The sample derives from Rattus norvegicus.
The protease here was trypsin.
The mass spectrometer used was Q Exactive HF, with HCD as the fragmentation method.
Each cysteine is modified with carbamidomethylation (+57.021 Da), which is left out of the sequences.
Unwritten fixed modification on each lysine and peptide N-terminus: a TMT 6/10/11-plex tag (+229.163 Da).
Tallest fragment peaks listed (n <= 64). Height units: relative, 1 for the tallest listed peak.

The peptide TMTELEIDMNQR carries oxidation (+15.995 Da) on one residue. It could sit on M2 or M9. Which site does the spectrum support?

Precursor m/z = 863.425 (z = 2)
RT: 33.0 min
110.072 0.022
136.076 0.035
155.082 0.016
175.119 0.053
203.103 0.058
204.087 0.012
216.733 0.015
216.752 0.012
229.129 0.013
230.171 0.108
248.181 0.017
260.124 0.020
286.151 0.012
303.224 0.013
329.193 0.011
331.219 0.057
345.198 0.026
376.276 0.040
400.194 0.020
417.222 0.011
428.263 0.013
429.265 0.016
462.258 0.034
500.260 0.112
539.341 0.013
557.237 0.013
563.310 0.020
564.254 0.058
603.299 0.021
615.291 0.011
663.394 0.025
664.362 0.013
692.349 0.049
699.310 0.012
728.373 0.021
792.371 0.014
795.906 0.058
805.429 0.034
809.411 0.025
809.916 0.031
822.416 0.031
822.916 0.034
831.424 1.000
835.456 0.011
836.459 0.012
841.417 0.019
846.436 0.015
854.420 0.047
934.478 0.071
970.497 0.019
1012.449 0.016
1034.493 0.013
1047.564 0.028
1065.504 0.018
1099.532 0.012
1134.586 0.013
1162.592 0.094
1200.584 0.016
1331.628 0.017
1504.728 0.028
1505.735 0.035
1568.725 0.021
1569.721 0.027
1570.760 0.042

Ion evidence (y4 at 564.254, b6 at 934.478 and b8 at 1162.592) fits M9, not M2. The modification is assigned to M9: TMTELEIDM[+15.9949]NQR.

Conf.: 0.99
Assigned peaks: y1 = 175.119, whole tag = 230.171, y2-NH3 = 286.151, a1 = 303.224, b1 = 331.219, y3-NH3 = 400.194, y3 = 417.222, b2 = 462.258, y4-CH4SO = 500.260, b3 = 563.310, y4 = 564.254, b4 = 692.349, y6-CH4SO = 728.373, y6 = 792.371, b5 = 805.429, precursor-CH4SO 2+ = 831.424, precursor-H2O 2+ = 854.420, b6 = 934.478, y8-CH4SO = 970.497, y8 = 1034.493, b7 = 1047.564, b8 = 1162.592, y10-CH4SO = 1200.584, y11-CH4SO = 1331.628